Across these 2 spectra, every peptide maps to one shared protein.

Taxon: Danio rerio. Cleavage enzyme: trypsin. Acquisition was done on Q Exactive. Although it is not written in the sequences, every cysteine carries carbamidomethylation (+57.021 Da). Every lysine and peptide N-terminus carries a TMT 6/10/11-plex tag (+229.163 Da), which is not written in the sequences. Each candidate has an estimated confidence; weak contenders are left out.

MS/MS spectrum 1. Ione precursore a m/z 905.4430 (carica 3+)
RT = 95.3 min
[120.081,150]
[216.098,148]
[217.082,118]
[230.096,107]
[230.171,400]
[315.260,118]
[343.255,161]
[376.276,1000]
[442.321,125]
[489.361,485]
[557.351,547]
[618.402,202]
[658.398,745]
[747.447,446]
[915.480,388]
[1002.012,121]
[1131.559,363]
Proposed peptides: {"IVDTPCSEMNTDDFLEEIK": "high"}
Fragment assignments: 120.081: immonium F, 216.098: NT internal, 217.082: DT internal, 230.171: intact tag, 315.260: a1, 343.255: b1, 376.276: y1, 442.321: b2, 489.361: y2, 557.351: b3, 618.402: y3, 658.398: b4, 747.447: y4, 915.480: b6, 1131.559: b8

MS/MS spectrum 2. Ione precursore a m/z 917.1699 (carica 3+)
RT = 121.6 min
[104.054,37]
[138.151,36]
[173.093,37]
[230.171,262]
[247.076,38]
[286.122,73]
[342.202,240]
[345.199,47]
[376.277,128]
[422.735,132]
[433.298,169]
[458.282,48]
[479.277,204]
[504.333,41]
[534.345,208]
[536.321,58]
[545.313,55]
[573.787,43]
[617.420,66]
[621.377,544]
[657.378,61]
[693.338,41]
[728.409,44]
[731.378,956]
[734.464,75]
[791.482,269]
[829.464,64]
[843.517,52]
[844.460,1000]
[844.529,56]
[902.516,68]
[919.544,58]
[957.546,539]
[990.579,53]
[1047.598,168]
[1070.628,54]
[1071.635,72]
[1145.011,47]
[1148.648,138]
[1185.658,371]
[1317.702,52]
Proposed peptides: {"DLSADIILDMATLTGAQGISTGK": "high"}
Fragment assignments: 104.054: immonium M, 173.093: AT internal, 230.171: intact tag, 247.076: DM internal, 342.202: DII internal, 345.199: b1, 376.277: y1, 433.298: y2, 458.282: b2, 534.345: y3, 545.313: b3, 621.377: y4, 731.378: b5, 734.464: y5, 791.482: y6, 844.460: b6, 902.516: y7-NH3, 919.544: y7, 957.546: b7, 990.579: y8, 1047.598: y9, 1070.628: b8, 1071.635: b8 iso1, 1148.648: y10, 1185.658: b9
Probable co-eluting peptide: VDGGVATVGISNFAQEALGDVVYCGLPEIGAK (4+, m/z 916.98): 504.333: y3, 617.420: y4, 657.378: b5, 829.464: b7, 843.517: y6

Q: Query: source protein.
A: Aminopeptidase-like 1 (npepl1, Q561T4).

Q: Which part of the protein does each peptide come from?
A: IVDTPCSEMNTDDFLEEIK (184-202), DLSADIILDMATLTGAQGISTGK (359-381).

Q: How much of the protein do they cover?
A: Coverage by residue: 42 of 525 (8%).